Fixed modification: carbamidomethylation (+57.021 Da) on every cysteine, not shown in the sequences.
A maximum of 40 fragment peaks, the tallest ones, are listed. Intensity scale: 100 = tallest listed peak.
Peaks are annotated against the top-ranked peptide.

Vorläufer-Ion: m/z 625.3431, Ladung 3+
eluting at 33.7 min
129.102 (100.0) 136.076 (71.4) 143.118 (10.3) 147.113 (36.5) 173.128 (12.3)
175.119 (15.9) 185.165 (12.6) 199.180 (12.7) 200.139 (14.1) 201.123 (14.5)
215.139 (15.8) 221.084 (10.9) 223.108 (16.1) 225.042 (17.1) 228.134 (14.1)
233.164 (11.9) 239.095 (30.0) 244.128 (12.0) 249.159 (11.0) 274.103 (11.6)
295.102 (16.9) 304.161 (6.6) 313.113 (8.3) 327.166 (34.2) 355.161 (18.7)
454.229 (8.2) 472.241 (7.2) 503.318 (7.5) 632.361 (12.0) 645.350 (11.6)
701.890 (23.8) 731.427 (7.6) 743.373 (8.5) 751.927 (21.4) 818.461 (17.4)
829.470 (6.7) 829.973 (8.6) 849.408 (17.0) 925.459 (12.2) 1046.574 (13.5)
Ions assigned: 147.113 y1; 503.318 y4; 632.361 y5; 731.427 y6; 818.461 y7; 1046.574 y9; 645.350 y11++; 701.890 y12++; 829.470 y15++; 274.103 b3; 472.241 b5; 129.102 y1-H2O; 355.161 b4-H2O; 454.229 b5-H2O; 925.459 b9-H2O; 244.128 int. SGV; 829.973 y15++ M+1
Shortlist:
- ESGVVLDKDLSVEDLKK: secure, 99%
Chemical formula: C81H140N20O30
Monoisotopic mass: 1873.0044 Da
Bonds covered: 10 of 16
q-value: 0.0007
Order not shown by the fragments: E1-S2, D7-K8, D9-L10, D14-K16

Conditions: Proteolysis was carried out with trypsin. Acquisition was done on Q Exactive HF.